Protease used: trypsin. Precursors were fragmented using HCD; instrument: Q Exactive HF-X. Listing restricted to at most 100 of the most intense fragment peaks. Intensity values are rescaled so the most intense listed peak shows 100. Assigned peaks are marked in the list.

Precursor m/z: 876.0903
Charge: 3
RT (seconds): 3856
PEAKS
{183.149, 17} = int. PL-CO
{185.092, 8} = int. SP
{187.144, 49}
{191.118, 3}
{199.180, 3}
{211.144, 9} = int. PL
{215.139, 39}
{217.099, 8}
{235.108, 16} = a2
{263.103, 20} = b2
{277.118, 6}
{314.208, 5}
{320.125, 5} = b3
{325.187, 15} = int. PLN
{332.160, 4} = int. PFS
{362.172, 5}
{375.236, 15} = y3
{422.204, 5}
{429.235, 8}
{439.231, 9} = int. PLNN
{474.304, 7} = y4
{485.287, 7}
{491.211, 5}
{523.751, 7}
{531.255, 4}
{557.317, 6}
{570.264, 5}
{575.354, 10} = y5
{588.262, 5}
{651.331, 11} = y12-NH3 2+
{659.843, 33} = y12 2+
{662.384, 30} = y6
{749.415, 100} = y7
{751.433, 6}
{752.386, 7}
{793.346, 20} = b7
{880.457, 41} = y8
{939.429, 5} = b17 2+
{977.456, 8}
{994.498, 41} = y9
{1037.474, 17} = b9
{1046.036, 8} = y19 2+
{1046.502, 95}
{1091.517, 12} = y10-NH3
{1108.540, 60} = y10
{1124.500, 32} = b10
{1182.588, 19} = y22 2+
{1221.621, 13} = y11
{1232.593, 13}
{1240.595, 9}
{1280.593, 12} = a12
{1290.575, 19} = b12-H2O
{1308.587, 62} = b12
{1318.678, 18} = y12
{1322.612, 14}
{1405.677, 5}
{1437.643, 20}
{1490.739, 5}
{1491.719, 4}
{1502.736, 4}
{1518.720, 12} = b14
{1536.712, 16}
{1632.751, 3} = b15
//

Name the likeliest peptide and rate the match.
- FDGSETRPFSPSPLNNMSSTVTVR 0.99

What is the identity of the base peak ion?
The ion observed at m/z 749.415 is y7. It represents the last 7 residues (SSTVTVR), charge 1+.

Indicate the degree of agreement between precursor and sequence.
The theoretical m/z is 876.0904, which gives an error of -0.1 ppm.